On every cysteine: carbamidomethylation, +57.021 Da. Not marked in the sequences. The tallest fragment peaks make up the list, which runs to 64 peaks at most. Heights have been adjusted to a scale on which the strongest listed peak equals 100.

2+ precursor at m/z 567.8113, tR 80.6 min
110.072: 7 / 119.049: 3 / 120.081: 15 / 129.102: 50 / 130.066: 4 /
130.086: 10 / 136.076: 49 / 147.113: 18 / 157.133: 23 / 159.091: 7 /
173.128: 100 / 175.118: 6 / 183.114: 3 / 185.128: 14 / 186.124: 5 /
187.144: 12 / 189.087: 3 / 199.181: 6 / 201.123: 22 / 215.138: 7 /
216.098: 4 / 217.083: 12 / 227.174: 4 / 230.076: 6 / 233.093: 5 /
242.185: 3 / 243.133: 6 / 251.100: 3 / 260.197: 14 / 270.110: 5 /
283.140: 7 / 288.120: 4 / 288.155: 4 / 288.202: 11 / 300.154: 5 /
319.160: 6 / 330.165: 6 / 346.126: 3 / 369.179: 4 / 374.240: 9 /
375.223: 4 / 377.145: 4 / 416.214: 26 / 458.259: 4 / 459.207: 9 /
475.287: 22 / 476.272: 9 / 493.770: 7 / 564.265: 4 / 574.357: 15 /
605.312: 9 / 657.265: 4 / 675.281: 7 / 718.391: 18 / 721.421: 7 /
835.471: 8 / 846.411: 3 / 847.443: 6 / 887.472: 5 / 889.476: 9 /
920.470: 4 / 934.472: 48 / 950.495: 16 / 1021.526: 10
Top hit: LADNFVTNIK
Confidence: 99%
Mods: none | Chemical formula: C51H83N13O16 | Theoretical neutral mass: 1133.6081 Da | Error: -0.0 ppm | Matched intensity: 33% | Bonds covered: 9 of 9 | Organism: Mus musculus | Neutral mass: 1133.608 Da
Peak annotations: 147.113 y_1, 260.197 y_2, 374.240 y_3, 475.287 y_4, 574.357 y_5, 721.421 y_6, 835.471 y_7, 950.495 y_8, 1021.526 y_9, 185.128 b_2, 300.154 b_3, 129.102 y_1-H2O, 130.086 y_1-NH3, 242.185 y_2-H2O, 458.259 y_4-NH3, 157.133 a_2, 377.145 internal-DNF, 120.081 imm(F)
Likely interfering peptide: SLSELETDIK/2 at m/z 567.80, with 201.123 b_2, 288.155 b_3, 375.223 y_3, 476.272 y_4, 605.312 y_5, 847.443 y_7, 934.472 y_8

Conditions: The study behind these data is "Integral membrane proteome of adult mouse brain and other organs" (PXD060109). The biological source of the sample is Mus musculus. Recorded for this sample: genotype: wild type; material: forebrain; extract: integral membrane fraction (carbonate-extracted); time: adult. Enzyme: trypsin.